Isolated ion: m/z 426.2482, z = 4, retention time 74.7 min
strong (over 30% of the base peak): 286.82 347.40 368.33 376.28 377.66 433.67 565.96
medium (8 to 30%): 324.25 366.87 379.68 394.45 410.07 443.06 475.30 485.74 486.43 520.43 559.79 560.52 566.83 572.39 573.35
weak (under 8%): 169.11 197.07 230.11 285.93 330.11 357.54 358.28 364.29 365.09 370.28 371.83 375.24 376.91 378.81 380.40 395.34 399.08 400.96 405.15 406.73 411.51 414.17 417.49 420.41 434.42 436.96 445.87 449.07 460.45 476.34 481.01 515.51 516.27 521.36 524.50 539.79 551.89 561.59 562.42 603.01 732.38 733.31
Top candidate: [TMT6plex]-HMK[TMT6plex]DC[Carbamidomethyl]PVK[TMT6plex], 0.99
Modified residues: a TMT 6/10/11-plex tag on the N-terminus, a TMT 6/10/11-plex tag on K3, carbamidomethylation on C5 and a TMT 6/10/11-plex tag on K8
Molecular formula: C66[13C]12H131N16[15N]3O18S2
Matched intensity: 58%
Cleavages seen: 4 of 7
Measured neutral mass: 1700.964 Da
Stretches of unproven order: H1-D4
Peaks accounted for: 286.82 y3^2; 324.25 b4^3; 366.87 y4^2; 376.28 y1; 377.66 b5^3; 410.07 b6^3; 443.06 b7^3; 475.30 y2; 476.34 y2 iso1; 485.74 b4^2; 565.96 b5^2; 572.39 y3; 573.35 y3 iso1; 732.38 y4; 733.31 y4 iso1

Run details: Sampled organism(s): Rattus norvegicus. Liver homogenised, or plasma depleted of six abundant proteins; SDS denaturation, TCEP/iodoacetamide, acetone precipitation, trypsin/LysC digest, TMT labelling, high-pH reversed-phase fractionation into 8 fractions; nanoLC C18 75 cm, Orbitrap Fusion Lumos SPS-MS3. Experimental condition: strain: Han Wistar (RjHan:WI); time: 12 weeks on diet; diet: CDAA and CSAA animals mixed in one TMT plex. Digest: trypsin. MS/MS on Orbitrap Fusion Lumos, fragmentation by CID. Expect fragment mass errors of up to 0.5 m/z.